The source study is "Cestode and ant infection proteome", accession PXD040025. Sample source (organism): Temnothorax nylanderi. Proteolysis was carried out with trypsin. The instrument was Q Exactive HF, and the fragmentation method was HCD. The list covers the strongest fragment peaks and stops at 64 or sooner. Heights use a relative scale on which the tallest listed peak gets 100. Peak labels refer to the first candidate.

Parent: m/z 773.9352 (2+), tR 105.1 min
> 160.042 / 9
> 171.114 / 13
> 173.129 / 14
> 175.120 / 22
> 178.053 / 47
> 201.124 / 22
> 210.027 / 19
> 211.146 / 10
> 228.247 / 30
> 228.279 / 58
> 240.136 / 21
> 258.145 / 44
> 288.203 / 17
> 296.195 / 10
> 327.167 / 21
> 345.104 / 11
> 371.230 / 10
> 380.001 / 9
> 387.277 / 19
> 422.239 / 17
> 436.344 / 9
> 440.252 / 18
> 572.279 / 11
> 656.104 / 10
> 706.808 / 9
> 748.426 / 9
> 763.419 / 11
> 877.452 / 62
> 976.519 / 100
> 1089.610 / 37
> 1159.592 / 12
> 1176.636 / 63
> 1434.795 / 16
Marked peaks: y1 +R (175.120) | y2 +L (288.203) | y3 +V (387.277) | y6 +NFD (763.419) | y7 +N (877.452) | y8 +V (976.519) | y9 +I (1089.610) | y10 +S (1176.636) | b2 +IG (171.114) | b3 +S (258.145) | b4 +L (371.230) | y10-NH3 (1159.592) | b3-H2O (240.136) | b5-H2O (440.252) | internal-SL-CO (173.129) | internal-SL (201.124)
Candidates, best first:
#1 IGSLSIVNNFDVLR: 99%
Modifications: none
Bonds covered: 10 of 13
Measured neutral mass: 1545.856 Da
Order not fixed by the main ion series: I1-G2, N9-D11